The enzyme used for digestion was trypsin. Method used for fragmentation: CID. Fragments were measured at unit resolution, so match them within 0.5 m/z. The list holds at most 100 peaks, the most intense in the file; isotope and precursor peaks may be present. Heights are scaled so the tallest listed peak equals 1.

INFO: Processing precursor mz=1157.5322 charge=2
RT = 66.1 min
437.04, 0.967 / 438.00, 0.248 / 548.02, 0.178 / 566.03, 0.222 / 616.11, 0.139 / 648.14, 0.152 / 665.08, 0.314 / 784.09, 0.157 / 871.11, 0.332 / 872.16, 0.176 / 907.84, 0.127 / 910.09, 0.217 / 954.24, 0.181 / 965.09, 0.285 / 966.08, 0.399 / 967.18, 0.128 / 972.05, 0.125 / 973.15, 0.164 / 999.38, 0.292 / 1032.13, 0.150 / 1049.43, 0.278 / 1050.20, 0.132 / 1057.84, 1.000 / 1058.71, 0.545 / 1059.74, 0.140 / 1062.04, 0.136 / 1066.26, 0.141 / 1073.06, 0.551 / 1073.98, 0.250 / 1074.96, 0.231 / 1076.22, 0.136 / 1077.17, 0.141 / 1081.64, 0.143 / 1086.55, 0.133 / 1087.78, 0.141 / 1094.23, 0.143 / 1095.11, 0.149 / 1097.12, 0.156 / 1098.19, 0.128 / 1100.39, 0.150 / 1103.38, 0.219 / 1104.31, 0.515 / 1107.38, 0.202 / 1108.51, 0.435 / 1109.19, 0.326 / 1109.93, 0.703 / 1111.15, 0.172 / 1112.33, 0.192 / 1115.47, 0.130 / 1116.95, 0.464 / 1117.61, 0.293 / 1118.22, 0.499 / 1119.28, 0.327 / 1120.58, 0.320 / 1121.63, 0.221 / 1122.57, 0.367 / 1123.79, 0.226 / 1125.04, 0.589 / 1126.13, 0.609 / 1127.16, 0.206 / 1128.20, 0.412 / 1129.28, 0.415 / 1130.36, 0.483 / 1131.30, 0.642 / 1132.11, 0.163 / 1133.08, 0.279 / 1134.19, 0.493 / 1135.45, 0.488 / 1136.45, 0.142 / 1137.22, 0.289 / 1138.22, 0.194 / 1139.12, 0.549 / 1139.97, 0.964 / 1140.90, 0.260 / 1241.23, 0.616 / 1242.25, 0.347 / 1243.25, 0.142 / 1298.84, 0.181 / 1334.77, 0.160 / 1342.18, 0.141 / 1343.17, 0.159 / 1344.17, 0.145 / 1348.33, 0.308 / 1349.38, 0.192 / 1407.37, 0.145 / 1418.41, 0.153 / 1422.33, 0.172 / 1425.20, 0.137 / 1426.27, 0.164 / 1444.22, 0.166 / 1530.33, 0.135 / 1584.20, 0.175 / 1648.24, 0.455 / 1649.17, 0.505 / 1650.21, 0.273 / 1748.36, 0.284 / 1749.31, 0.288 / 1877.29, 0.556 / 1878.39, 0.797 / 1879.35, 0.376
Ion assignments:
y4	437.04
y5 +E	566.03
y7 +AF	784.09
y8 +S	871.11
y9 +T	972.05
y10 +T	1073.06
b9	999.38
b10 +E	1128.20
b11 +I	1241.23
b14 +TTS	1530.33
y5-H2O	548.02
b8-H2O	910.09
y4 isotope	438.00
y8 isotope	872.16
y10 isotope	1073.98
b11 isotope	1242.25
Proposed peptides: {"AYHEQLSVAEITTSAFEPSSM(+15.99)": "99%"}
PTMs: oxidation on M21 | Calculated monoisotopic mass: 2313.0471 Da | Mass error: +1.2 ppm | Explained intensity: 18% | Neutral mass: 2313.050 Da